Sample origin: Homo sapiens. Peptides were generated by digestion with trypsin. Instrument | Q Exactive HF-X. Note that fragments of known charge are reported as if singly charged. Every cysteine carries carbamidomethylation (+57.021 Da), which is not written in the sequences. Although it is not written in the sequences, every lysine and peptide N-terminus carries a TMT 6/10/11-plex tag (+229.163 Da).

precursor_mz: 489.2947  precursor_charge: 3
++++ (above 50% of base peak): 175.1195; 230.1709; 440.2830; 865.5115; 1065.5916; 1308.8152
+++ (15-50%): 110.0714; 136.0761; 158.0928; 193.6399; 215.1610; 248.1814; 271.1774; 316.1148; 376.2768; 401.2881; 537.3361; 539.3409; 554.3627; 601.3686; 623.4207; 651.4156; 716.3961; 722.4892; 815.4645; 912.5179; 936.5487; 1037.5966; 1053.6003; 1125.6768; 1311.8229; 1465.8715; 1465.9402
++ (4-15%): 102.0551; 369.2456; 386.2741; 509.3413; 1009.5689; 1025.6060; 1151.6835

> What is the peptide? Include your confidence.
RAPPVDAEILR [99%]

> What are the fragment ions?
imm E at 102.0551; y1-NH3 at 158.0928; y1 at 175.1195; b1++ at 193.6399; tag ion at 230.1709; y2-NH3 at 271.1774; int DAE at 316.1148; b1 at 386.2741; y3 at 401.2881; b2-NH3 at 440.2830; b3-NH3 at 537.3361; b3 at 554.3627; y5 at 601.3686; a4 at 623.4207; b4 at 651.4156; y6 at 716.3961; y7 at 815.4645; b6 at 865.5115; y8 at 912.5179; b7 at 936.5487; y9 at 1009.5689; a8 at 1037.5966; b8 at 1065.5916; precursor at 1465.8715

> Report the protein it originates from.
PAN2-PAN3 deadenylation complex catalytic subunit PAN2 (PAN2, Q504Q3), residues 422 to 432.

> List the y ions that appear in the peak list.
y1, y3, y5, y6, y7, y8 and y9.